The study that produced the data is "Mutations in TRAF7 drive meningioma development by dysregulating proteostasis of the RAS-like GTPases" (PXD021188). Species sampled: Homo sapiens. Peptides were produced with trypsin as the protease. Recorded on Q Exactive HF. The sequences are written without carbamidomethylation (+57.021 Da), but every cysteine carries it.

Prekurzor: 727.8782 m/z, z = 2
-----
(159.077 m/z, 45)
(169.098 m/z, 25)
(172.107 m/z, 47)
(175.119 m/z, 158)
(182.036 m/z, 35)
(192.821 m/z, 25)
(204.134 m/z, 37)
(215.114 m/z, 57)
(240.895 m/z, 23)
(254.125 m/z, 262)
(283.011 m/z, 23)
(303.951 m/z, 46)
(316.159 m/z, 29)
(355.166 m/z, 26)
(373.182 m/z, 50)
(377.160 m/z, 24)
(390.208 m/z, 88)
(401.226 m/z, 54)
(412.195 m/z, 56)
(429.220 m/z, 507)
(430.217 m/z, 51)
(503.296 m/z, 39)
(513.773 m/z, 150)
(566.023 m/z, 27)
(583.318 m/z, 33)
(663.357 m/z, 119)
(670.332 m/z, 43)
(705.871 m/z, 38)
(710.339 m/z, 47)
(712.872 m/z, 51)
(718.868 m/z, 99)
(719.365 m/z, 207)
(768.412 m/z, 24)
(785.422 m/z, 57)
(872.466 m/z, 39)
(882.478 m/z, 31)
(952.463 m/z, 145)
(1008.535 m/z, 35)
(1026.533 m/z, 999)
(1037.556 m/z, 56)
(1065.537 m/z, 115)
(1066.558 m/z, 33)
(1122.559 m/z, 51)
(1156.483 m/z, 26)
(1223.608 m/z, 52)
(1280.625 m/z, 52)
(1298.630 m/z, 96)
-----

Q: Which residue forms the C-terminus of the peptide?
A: That is arginine (R).

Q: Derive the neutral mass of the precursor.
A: 1453.742 Da, from (m/z − 1.00728) × 2.

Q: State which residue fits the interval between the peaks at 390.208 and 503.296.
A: Difference 113.088, in line with leucine or isoleucine (L/I) (residue mass 113.084).

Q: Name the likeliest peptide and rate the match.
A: SAGGRPGSGPQLGTGR - 0.99

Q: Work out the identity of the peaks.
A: 175.12 is y1, 390.21 is y4, 503.30 is y5, 785.42 is y8, 872.47 is y9, 1026.53 is y11, 513.77 is y11^2, 159.08 is b2, 429.22 is b5, 670.33 is b8, 952.46 is b11, 1065.54 is b12, 1122.56 is b13, 1223.61 is b14, 1280.63 is b15, 215.11 is y2-NH3, 316.16 is y3-NH3, 373.18 is y4-NH3, 768.41 is y8-NH3, 1008.54 is y11-H2O, 583.32 is y12-NH3^2, 412.20 is b5-NH3, 355.17 is b9-H2O^2, 401.23 is a5, 1037.56 is a12, 718.87 is precursor-H2O^2, 719.37 is precursor-NH3^2

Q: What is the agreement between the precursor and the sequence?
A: Calc. m/z 727.8766, error +2.2 ppm.